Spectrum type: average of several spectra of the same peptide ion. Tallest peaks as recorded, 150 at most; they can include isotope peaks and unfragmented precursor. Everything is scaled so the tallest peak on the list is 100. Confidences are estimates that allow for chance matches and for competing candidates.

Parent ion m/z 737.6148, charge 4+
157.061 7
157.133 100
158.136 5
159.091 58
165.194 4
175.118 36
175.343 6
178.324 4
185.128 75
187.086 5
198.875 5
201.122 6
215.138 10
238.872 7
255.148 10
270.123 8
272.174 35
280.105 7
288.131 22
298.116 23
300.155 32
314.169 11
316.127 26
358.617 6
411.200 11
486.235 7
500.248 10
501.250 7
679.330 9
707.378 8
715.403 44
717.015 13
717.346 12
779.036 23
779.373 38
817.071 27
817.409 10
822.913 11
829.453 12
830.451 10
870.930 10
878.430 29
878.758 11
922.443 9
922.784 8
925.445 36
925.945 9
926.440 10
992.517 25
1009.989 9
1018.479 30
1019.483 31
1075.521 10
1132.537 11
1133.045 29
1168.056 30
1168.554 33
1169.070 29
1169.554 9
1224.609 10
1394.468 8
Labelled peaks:
a2: 157.133
a2+i: 158.136
imm. W: 159.091
y1: 175.118
b2: 185.128
int. SL: 201.122
int. EW-CO: 288.131
int. EW-H2O: 298.116
int. LAD: 300.155
b3: 314.169
int. EW: 316.127
int. WLAD: 486.235
b4: 500.248
y15(3+): 679.330
y6: 715.403
y16(3+): 717.015
y16(3+)+i: 717.346
y18(3+): 779.036
y18(3+)+i: 779.373
y7: 829.453
y7+i: 830.451
y14(2+): 925.445
y14(2+)+i: 925.945
y14(2+)+2i: 926.440
y8: 992.517
y15(2+): 1018.479
y17(2+): 1132.537
y17(2+)+i: 1133.045
y18(2+): 1168.056
y18(2+)+i: 1168.554
y18(2+)+2i: 1169.070
y18(2+)+3i: 1169.554
y19(2+): 1224.609
Suggested sequence: ALEWLADIWW(+15.99)DDK(+15.99)K(+15.99)HYNPSLKDR
ID confidence: 0.60
Not ruled out: ALEWLADIWWDDK(+15.99)K(+15.99)H(+15.99)YNPSLKDR (0.35)
The site of the modification is ambiguous.

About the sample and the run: Which fragmentation method? HCD.